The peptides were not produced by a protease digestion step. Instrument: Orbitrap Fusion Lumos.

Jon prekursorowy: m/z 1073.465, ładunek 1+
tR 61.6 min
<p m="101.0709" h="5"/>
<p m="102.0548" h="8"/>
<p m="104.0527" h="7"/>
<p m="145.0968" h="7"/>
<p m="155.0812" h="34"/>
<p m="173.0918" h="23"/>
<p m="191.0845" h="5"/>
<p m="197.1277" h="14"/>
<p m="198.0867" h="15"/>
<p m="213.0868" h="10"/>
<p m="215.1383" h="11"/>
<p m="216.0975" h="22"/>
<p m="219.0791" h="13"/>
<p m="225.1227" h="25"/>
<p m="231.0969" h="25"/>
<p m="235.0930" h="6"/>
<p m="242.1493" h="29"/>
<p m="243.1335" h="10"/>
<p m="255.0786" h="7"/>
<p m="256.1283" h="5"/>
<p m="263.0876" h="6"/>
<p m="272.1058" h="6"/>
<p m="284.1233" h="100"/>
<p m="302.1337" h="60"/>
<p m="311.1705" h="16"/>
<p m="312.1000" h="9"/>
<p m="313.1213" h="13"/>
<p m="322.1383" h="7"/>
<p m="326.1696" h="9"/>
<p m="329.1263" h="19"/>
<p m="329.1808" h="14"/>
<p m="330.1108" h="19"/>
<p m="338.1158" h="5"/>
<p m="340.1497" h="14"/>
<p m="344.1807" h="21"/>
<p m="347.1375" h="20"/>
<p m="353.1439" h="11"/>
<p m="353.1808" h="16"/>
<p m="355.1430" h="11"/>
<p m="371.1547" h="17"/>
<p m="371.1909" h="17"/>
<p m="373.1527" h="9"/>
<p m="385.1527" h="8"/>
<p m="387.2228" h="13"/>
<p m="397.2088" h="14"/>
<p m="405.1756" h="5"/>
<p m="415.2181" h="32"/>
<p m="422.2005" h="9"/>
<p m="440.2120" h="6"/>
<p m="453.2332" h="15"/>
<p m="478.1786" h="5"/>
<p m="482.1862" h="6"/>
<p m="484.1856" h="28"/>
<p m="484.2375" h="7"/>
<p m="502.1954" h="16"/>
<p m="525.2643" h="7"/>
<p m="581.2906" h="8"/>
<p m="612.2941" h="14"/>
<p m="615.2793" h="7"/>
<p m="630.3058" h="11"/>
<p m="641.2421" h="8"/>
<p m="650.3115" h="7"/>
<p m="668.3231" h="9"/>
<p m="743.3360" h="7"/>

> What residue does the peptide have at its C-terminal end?
Tyrosine, symbol Y.

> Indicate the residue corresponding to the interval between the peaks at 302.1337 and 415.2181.
The step is 113.0844; leucine or isoleucine (L/I) has residue mass 113.0841 and matches it.

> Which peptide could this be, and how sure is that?
ATELQSMMY
Conf.: secure, 99%

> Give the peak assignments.
313.1213: y2, 173.0918: b2, 302.1337: b3, 415.2181: b4, 630.3058: b6, 641.2421: y5-H2O, 397.2088: b4-H2O, 525.2643: b5-H2O, 612.2941: b6-H2O, 743.3360: b7-H2O, 145.0968: a2, 387.2228: a4, 311.1705: int(LQS-H2O), 326.1696: int(TEL-H2O), 329.1263: int(QSM-H2O), 329.1808: int(LQS), 344.1807: int(TEL), 347.1375: int(QSM), 353.1808: int(ELQ-H2O), 371.1909: int(ELQ), 478.1786: int(QSMM), 101.0709: imm. Q, 102.0548: imm. E, 104.0527: imm. M

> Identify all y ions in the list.
y2.

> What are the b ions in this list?
b2, b3, b4 and b6.

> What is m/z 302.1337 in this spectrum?
It is b3 at m/z 302.1337: the first 3 residues (ATE), charge 1+.

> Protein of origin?
Transcription initiation protein SPT3 homolog (SUPT3H, O75486), residues 27 to 35.